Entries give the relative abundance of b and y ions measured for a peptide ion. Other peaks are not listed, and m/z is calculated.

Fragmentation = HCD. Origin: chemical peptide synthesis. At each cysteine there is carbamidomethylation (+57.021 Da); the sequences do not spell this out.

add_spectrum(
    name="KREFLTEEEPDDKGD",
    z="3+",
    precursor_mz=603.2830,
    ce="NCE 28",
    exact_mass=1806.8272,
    x=[134.045, 191.066, 285.203, 319.161, 323.638, 337.703, 388.227, 414.246, 434.188, 452.680, 452.748, 517.269, 549.215, 561.314, 581.791, 624.267, 630.317, 646.268, 674.398, 687.830, 745.344, 775.310, 775.446, 809.391, 904.489, 1033.531, 1134.443, 1162.574],
    int=[3, 5, 1, 7, 56, 5, 8, 2, 16, 1, 22, 34, 11, 4, 61, 2, 2, 100, 15, 8, 7, 10, 7, 2, 9, 7, 1, 12],
    ann=["y1", "y2", "b2", "y3", "y6(2+)", "b5(2+)", "b6(2+)", "b3", "y4", "y8(2+)", "b7(2+)", "b8(2+)", "y5", "b4", "b9(2+)", "y11(2+)", "b10(2+)", "y6", "b5", "b11(2+)", "b12(2+)", "y7", "b6", "b13(2+)", "b7", "b8", "y10", "b9"]
)

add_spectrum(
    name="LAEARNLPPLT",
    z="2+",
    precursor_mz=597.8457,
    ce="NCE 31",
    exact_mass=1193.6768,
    x=[120.066, 185.128, 328.180, 330.202, 384.722, 427.255, 433.248, 481.775, 538.317, 541.309, 655.352, 768.436, 865.489, 881.520, 1010.563, 1075.626, 1081.600],
    int=[9, 9, 2, 12, 22, 70, 51, 40, 4, 4, 25, 100, 8, 5, 12, 7, 4],
    ann=["y1", "b2", "b6(2+)", "y3", "b7(2+)", "y4", "b8(2+)", "b9(2+)", "b10(2+)", "b5", "b6", "b7", "b8", "y8", "y9", "b10", "y10"]
)

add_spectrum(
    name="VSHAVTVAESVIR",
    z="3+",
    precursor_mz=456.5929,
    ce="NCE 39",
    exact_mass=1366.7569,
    x=[175.119, 187.108, 194.139, 288.203, 298.164, 324.167, 387.271, 395.204, 474.303, 494.272, 595.320, 603.346, 674.383, 694.388, 765.425, 773.452],
    int=[62, 9, 1, 38, 1, 37, 22, 62, 100, 26, 23, 54, 49, 4, 2, 3],
    ann=["y1", "b2", "y3(2+)", "y2", "b6(2+)", "b3", "y3", "b4", "y4", "b5", "b6", "y5", "y6", "b7", "b8", "y7"]
)

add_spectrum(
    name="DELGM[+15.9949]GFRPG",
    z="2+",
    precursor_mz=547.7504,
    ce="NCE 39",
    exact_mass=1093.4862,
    x=[173.092, 245.077, 329.193, 340.663, 358.161, 369.174, 415.182, 425.716, 476.262, 533.283, 680.318, 737.340, 850.424],
    int=[25, 100, 19, 4, 5, 1, 6, 1, 11, 61, 14, 60, 12],
    ann=["y2", "b2", "y3", "y6(2+)", "b3", "y7(2+)", "b4", "y8(2+)", "y4", "y5", "y6", "y7", "y8"]
)

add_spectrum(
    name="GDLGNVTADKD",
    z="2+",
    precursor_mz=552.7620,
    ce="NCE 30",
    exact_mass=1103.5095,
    x=[134.045, 173.056, 262.140, 286.140, 343.161, 377.167, 448.204, 457.204, 466.738, 549.251, 556.273, 648.320, 657.320, 728.357, 762.363, 819.384, 932.468],
    int=[8, 11, 28, 14, 10, 26, 32, 7, 19, 95, 11, 34, 3, 2, 30, 100, 15],
    ann=["y1", "b2", "y2", "b3", "b4", "y3", "y4", "b5", "y9(2+)", "y5", "b6", "y6", "b7", "b8", "y7", "y8", "y9"]
)

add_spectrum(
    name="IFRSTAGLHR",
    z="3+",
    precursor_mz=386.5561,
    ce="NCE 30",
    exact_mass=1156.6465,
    x=[156.593, 175.119, 213.135, 241.645, 277.164, 312.178, 417.261, 425.262, 449.254, 482.283, 504.293, 522.789, 553.320, 605.341, 654.368, 676.378, 733.399, 741.400],
    int=[7, 23, 2, 6, 2, 18, 2, 6, 12, 25, 1, 100, 9, 5, 2, 2, 14, 7],
    ann=["y2(2+)", "y1", "y3(2+)", "y4(2+)", "y5(2+)", "y2", "b3", "y3", "y8(2+)", "y4", "b4", "y9(2+)", "y5", "b5", "y6", "b6", "b7", "y7"]
)

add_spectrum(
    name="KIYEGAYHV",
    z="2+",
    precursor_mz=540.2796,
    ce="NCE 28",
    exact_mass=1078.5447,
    x=[118.086, 242.186, 255.145, 405.250, 418.208, 481.740, 489.246, 534.292, 546.267, 662.351, 675.310, 825.414, 838.373, 951.457, 962.473],
    int=[1, 13, 33, 4, 7, 31, 2, 4, 20, 6, 16, 36, 100, 37, 3],
    ann=["y1", "b2", "y2", "b3", "y3", "b8(2+)", "y4", "b4", "y5", "b6", "y6", "b7", "y7", "y8", "b8"]
)